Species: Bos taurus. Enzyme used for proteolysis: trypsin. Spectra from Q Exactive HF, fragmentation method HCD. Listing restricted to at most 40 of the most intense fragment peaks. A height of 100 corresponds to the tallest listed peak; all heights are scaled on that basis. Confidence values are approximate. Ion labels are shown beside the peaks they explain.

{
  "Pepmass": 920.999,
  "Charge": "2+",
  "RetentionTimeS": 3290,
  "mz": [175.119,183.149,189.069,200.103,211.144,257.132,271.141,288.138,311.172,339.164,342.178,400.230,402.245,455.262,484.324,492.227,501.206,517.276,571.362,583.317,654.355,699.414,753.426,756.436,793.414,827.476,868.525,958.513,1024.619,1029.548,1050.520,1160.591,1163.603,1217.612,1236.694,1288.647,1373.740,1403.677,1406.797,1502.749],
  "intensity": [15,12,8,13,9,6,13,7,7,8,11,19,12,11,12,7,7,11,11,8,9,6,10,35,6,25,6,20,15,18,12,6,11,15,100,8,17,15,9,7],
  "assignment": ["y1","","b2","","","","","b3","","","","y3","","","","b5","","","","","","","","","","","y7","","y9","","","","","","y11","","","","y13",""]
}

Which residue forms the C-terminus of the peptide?
Arginine (R)

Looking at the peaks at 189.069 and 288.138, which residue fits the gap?
For a gap of 99.069, the match is valine (V), with residue mass 99.068.

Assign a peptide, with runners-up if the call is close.
  GMVFGIPDGVLELIPQR | 99%

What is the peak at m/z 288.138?
The ion at m/z 288.138 is b3, corresponding to the first 3 residues (GMV), charge 1+.